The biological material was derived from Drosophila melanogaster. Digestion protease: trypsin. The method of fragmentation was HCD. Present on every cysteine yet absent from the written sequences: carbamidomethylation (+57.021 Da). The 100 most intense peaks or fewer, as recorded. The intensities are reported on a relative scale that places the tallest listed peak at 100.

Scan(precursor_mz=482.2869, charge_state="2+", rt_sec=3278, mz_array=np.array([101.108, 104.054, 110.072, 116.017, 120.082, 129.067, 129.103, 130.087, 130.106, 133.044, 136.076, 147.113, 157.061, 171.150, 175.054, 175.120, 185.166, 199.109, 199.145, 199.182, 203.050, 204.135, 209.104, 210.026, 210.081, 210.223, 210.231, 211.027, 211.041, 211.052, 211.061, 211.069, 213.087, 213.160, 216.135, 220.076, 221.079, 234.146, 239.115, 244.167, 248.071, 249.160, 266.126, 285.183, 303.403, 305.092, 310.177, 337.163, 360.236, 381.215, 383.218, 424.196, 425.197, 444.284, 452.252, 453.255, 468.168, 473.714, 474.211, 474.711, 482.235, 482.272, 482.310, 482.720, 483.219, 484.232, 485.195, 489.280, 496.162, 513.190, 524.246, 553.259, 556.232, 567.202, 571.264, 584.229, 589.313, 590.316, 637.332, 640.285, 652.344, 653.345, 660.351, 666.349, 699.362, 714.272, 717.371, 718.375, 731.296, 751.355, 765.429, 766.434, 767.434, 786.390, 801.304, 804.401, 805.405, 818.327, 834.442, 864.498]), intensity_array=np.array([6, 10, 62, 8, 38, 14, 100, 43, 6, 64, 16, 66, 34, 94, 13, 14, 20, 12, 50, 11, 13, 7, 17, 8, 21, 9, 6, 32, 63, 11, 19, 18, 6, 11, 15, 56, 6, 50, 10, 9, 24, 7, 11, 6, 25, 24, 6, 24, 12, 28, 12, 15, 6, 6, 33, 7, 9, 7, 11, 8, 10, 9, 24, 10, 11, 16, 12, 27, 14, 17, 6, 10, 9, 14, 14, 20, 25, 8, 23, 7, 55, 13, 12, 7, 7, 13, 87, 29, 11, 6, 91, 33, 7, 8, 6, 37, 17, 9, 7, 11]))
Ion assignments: 147.11: y1+ +K | 360.24: y3+ +GR | 489.28: y4+ +E | 652.34: y5+ +Y | 765.43: y6+ +L | 383.22: y6++ | 864.50: y7+ +V | 199.15: b2+ +VV | 129.10: y1-H2O+ | 130.09: y1-NH3+ | 171.15: a2+ | 101.11: imm(K) | 136.08: imm(Y) | 130.11: y1-H2O+ M+1 | 653.35: y5+ M+1 | 766.43: y6+ M+1 | 767.43: y6+ M+2
Proposed sequence: VVLYEGRK [99%]
Formula: C44H74N12O12
Share of listed intensity explained: 31%
Bonds covered: 6 of 7
Protein match: MICOS complex subunit (Mic26-27, Q9VEY5)
Taxon: Drosophila melanogaster